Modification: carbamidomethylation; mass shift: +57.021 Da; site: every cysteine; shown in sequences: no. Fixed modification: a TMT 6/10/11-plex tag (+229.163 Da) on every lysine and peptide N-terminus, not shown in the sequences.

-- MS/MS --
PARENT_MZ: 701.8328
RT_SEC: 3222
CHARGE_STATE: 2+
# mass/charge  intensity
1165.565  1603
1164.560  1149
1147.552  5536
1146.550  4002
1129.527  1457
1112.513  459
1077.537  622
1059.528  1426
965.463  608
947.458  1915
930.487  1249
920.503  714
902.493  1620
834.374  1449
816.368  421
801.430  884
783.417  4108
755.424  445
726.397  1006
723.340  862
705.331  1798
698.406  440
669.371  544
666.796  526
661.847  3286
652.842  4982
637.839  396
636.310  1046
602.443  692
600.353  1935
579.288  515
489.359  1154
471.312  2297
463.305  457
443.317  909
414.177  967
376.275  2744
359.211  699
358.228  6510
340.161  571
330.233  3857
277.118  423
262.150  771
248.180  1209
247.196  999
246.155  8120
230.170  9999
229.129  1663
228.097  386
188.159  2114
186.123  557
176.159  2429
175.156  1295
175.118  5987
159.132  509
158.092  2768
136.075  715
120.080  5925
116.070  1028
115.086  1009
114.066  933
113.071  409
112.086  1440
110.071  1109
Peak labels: 175.118 -> y(1) +R, 246.155 -> y(2) +A, 579.288 -> y(5) +GFE, 636.310 -> y(6) +G, 358.228 -> b(1) +Q, 471.312 -> b(2) +L, 600.353 -> b(3) +E, 158.092 -> y(1)-NH3, 229.129 -> y(2)-NH3, 705.331 -> y(7)-H3PO4, 834.374 -> y(8)-H3PO4, 947.458 -> y(9)-H3PO4, 669.371 -> b(4)-H3PO4, 726.397 -> b(5)-H3PO4, 783.417 -> b(6)-H3PO4, 930.487 -> b(7)-H3PO4, 1059.528 -> b(8)-H3PO4, 330.233 -> a(1), 443.317 -> a(2), 652.842 -> precursor-H3PO4^2, 277.118 -> int FE, 112.086 -> imm R-NH3, 120.080 -> imm F, 230.170 -> intact tag
Peptide: QLES(+79.97)GGFEAR 0.99
Mods: phosphorylation on S4
Calculated monoisotopic mass: 1401.6492 Da
Explained intensity: 60%
From protein: Exocyst complex component 8 (EXOC8, Q8IYI6)
Location: 16-25
Residues whose order the peaks leave open: G6-E8

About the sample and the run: The biological material was derived from Homo sapiens. The sample: strain: KKU-213; material: biliary tract cancer cells; extract: IMAC phosphopeptide enrichment. Protein cleavage by trypsin. Recorded on Q Exactive.